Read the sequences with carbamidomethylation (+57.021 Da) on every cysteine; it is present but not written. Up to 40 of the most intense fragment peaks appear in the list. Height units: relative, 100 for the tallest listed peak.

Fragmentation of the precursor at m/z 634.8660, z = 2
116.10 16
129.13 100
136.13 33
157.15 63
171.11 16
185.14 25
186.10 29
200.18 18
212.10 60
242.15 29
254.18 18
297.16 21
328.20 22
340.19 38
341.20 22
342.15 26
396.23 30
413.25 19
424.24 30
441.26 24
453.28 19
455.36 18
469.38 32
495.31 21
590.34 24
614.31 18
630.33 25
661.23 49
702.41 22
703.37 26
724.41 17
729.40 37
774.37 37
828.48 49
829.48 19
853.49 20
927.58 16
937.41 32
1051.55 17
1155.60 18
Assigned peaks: y1 +P 116.10; y6 630.33; y7 +V 729.40; y8 +V 828.48; y9 +V 927.58; y12 +GGN 1155.60; b2 +LG 171.11; b4 +GN 342.15; b5 +V 441.26; y9-18^2+ 455.36; b5-17 424.24; a3 200.18; a5 413.25; y8 isotope 829.48
Peptide call: LGGNVVVSLEGKP
Conf.: 99%
Alternatives: none
Chemical formula: C56H97N15O18 | Error: +3.0 ppm | Bond coverage: 7 of 12 | Source protein: Cofilin-2 (CFL2, Q9Y281) | Neutral mass: 1267.717 Da | Cleavage: one end was not made by the enzyme | Stretches of unproven order: G3-N4, S8-K12

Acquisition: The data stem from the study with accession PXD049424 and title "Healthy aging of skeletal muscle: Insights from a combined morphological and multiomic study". Origin (species): Homo sapiens. Recorded for this sample: material: skeletal muscle biopsy; clinical group: healthy (no neuromuscular disorder); extract: whole tissue protein lysate, tryptic digest. Proteolytic enzyme: trypsin. Mass spectrometer Orbitrap Fusion Lumos, fragmentation HCD. MS2 resolution: low (0.5 m/z tolerance).